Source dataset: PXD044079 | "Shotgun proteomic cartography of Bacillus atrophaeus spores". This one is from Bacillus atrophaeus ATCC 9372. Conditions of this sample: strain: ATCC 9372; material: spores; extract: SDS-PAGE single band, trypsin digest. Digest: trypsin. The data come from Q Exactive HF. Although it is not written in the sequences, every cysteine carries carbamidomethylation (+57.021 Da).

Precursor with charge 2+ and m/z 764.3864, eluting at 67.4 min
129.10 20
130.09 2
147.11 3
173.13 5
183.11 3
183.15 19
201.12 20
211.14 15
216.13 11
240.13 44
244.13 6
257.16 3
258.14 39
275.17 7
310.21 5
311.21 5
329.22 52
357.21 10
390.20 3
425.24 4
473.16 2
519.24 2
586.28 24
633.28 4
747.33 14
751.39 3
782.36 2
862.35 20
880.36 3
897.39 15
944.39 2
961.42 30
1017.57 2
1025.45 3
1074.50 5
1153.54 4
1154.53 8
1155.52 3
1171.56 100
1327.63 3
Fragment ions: {"y1 +K": 147.11, "y2 +Q": 275.17, "y3 +D": 390.20, "y4 +E": 519.24, "y5 +N": 633.28, "y6 +N": 747.33, "y7 +D": 862.35, "y8 +V": 961.42, "y9 +I": 1074.50, "y10 +P": 1171.56, "y10^2+": 586.28, "b2 +IS": 201.12, "b3 +G": 258.14, "b4 +V": 357.21, "y1-18": 129.10, "y1-17": 130.09, "y2-18": 257.16, "y8-17": 944.39, "y10-18": 1153.54, "y10-17": 1154.53, "b2-18": 183.11, "b3-18": 240.13, "a2": 173.13, "a4": 329.22, "int. PI-28": 183.15, "int. PI": 211.14, "int. SGV": 244.13, "int. VPI": 310.21, "int. PIVD": 425.24}
Call: ISGVPIVDNNEDQK (very high, 99%)
Modified residues: none
Calculated mass: 1526.7577 Da
Mass error: +0.4 ppm
Explained intensity: 90%
Backbone bonds with an ion: 12 of 13
Protein: Inosine-5'-monophosphate dehydrogenase (guaB, A0ABM5M3C1)
Position in protein: 120-133
Organism: Bacillus atrophaeus
Precursor neutral mass: 1526.758 Da